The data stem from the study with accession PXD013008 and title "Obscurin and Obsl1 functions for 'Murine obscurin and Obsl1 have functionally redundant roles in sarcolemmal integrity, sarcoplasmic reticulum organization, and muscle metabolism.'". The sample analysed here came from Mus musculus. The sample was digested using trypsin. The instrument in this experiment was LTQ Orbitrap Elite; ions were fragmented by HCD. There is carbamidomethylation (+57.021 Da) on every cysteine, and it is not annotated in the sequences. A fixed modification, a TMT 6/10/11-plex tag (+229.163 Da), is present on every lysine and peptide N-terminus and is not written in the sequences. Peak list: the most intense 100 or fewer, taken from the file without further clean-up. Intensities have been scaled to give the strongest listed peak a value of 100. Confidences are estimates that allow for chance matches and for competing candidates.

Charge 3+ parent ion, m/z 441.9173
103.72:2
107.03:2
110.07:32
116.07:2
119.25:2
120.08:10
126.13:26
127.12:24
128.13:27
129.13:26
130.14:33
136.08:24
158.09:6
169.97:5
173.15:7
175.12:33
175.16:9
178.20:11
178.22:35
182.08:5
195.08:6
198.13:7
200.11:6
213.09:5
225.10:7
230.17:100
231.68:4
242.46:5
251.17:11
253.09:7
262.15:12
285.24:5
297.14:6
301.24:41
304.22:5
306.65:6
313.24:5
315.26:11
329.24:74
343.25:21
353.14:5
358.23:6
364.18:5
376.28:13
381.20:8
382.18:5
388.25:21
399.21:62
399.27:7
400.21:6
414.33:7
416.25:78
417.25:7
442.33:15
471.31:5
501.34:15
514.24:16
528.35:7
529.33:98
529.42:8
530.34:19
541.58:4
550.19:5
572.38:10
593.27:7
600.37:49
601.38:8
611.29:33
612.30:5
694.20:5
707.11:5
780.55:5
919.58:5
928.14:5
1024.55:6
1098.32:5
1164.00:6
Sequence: WLAIPDHSR
Assignment confidence: 99%
Alternative assignments: nothing close
Modified residues: only the fixed ones
Molecular formula: C58[13C]4H95N16[15N]O15
Precursor error: +0.2 ppm
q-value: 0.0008
From protein: Enoyl-CoA delta isomerase 1, mitochondrial (Eci1, P42125)
Position in protein: 230-238
Protein's organism: Mus musculus
Neutral mass: 1322.730 Da
Order not fixed by the main ion series: none
Peak labels: 230.17 (intact tag), 529.33 (b2), 416.25 (b1), 399.21 (y3), 600.37 (b3), 611.29 (y5), 130.14 (reporter ion), 175.12 (y1), 110.07 (imm H), 128.13 (reporter ion), 126.13 (reporter ion), 129.13 (reporter ion), 127.12 (reporter ion), 388.25 (a1), 530.34 (b2 iso1), 514.24 (y4), 501.34 (a2), 262.15 (y2), 572.38 (a3), 381.20 (y3-H2O), 601.38 (b3 iso1), 253.09 (int DH), 593.27 (y5-H2O), 417.25 (b1 iso1), 225.10 (int HS), 158.09 (y1-NH3), 297.14 (y5-H2O++), 400.21 (y3 iso1), 200.11 (y3++), 213.09 (int PD), 382.18 (y3-NH3)